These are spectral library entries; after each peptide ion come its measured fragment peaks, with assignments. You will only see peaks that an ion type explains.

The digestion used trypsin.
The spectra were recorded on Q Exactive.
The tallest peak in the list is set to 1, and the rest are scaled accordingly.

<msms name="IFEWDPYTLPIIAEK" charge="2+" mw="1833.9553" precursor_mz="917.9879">
<mz>159.090 183.148 211.142 213.085 215.137 233.128 233.163 249.121 258.142 261.123 261.157 277.116 302.111 324.225 344.157 347.190 362.168 390.199 395.261 413.144 431.153 460.270 475.249 524.305 578.219 670.408 691.299 783.491 884.539 1047.601 1144.654 1259.684 1445.757</mz>
<intensity>0.28 0.14 0.15 0.05 0.06 0.17 1.00 0.14 0.06 0.20 0.89 0.33 0.05 0.15 0.16 0.26 0.17 0.47 0.07 0.19 0.13 0.19 0.12 0.11 0.06 0.86 0.13 0.19 0.19 0.12 0.88 0.25 0.13</intensity>
<ann>"imm(W)" "int(LP-CO)" "int(LP)" "int(DP)" "int(TL)" "int(PY-CO)" "a2" "int(FE-CO)" "y2-H2O" "int(PY)" "b2" "int(FE)" "int(WD)" "int(LPI)" "int(PYT-H2O)" "y3" "int(PYT)" "b3" "int(PIIA)" "int(EWD-H2O)" "int(EWD)" "y4" "int(PYTL)" "y9++" "int(FEWD)" "y6" "b5" "y7" "y8" "y9" "y10" "y11" "y12"</ann>
</msms>
Certainty: almost certain